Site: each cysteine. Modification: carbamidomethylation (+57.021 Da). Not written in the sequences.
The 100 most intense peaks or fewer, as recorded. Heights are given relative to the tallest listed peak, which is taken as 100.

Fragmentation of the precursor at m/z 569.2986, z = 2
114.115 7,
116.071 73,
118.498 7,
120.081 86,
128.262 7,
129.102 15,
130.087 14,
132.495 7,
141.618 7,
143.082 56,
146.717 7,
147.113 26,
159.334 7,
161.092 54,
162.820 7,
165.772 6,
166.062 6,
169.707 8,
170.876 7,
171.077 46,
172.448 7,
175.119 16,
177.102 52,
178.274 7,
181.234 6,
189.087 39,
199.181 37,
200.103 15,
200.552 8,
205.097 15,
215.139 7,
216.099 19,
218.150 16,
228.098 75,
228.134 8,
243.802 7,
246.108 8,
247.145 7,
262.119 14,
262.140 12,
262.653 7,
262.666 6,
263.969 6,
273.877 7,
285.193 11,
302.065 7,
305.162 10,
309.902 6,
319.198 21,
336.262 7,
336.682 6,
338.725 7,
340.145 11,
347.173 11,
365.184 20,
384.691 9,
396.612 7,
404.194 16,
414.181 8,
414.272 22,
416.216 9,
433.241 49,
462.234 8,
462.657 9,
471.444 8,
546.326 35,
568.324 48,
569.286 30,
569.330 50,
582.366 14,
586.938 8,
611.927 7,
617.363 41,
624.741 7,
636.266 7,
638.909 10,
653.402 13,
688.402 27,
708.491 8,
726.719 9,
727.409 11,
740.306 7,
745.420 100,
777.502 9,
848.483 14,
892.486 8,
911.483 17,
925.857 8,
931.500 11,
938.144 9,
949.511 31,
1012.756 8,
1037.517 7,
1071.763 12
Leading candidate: STGFGAAINTAK, probability 99%
Modifications: none
Calculated monoisotopic mass: 1136.5826 Da
Mass error: +0.1 ppm
Source protein: Alcohol dehydrogenase 6 (ADH6, P28332)
Protein positions: 178-189
Taxon: Homo sapiens
Neutral mass: 1136.583 Da
Order not fixed by the main ion series: S1-T2
Matched peaks: 147.113: y1; 218.150: y2; 319.198: y3; 433.241: y4; 546.326: y5; 617.363: y6; 688.402: y7; 745.420: y8; 892.486: y9; 949.511: y10; 189.087: b2; 246.108: b3; 129.102: y1-H2O; 130.087: y1-NH3; 416.216: y4-NH3; 727.409: y8-H2O; 931.500: y10-H2O; 171.077: b2-H2O; 228.098: b3-H2O; 161.092: a2; 143.082: int. AA; 177.102: int. GF-CO; 200.103: int. GAA; 205.097: int. GF; 216.099: int. NT; 228.134: int. IN; 262.119: int. GFG; 347.173: int. FGAA; 120.081: imm(F)

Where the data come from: The sample derives from Homo sapiens. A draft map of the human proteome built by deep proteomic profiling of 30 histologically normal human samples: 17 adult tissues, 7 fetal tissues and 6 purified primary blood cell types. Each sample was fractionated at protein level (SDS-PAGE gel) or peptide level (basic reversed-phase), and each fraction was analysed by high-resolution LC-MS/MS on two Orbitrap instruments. Experimental condition: clinical group: histologically normal; time: adult; material: liver; extract: basic reversed-phase peptide fractionation; method: basic reversed-phase fractionation, LTQ Orbitrap Elite; fraction: 02. Tandem mass spectra were obtained by HCD.